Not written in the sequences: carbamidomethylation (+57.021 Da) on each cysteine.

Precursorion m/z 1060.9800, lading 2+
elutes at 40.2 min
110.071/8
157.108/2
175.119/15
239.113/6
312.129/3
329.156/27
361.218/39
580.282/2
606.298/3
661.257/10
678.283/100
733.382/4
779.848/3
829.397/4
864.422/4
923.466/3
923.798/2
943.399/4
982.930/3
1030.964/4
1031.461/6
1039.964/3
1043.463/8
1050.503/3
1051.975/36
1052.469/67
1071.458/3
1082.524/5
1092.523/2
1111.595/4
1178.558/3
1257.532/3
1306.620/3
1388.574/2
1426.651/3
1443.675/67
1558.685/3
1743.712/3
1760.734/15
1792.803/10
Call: RGDYADHQQWMGLSDSVR - confident, 99%
Mods: none | Elemental formula: C89H133N29O30S | Theoretical neutral mass: 2119.9494 Da | Mass error: -1.9 ppm | Source protein: Gamma-crystallin D (CRYGD, P07320) | Protein's organism: Homo sapiens | Neutral mass: 2119.945 Da
Interpreted peaks: y(1) at 175.119, y(3) at 361.218, y(7) at 733.382, y(8) at 864.422, y(9) at 1050.503, y(10) at 1178.558, y(11) at 1306.620, y(12) at 1443.675, y(15) at 1792.803, y(17)++ at 982.930, b(3) at 329.156, b(6) at 678.283, b(8) at 943.399, b(9) at 1071.458, b(10) at 1257.532, b(11) at 1388.574, b(13) at 1558.685, b(13)++ at 779.848, b(15) at 1760.734, y(1)-H2O at 157.108, y(12)-NH3 at 1426.651, b(3)-NH3 at 312.129, b(6)-NH3 at 661.257, b(15)-NH3 at 1743.712, a(9) at 1043.463, precursor-H2O++ at 1051.975, precursor-NH3++ at 1052.469, imm H at 110.071

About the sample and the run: Species sampled: Homo sapiens. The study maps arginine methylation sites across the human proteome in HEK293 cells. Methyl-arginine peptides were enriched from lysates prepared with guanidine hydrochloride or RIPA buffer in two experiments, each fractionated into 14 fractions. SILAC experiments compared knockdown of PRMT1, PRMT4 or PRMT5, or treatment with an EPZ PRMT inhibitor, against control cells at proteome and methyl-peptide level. Conditions of this sample: strain: HEK293; material: cells; extract: total proteome; method: SILAC labelling; fraction: 01. Digestion: trypsin. Fragmentation: HCD.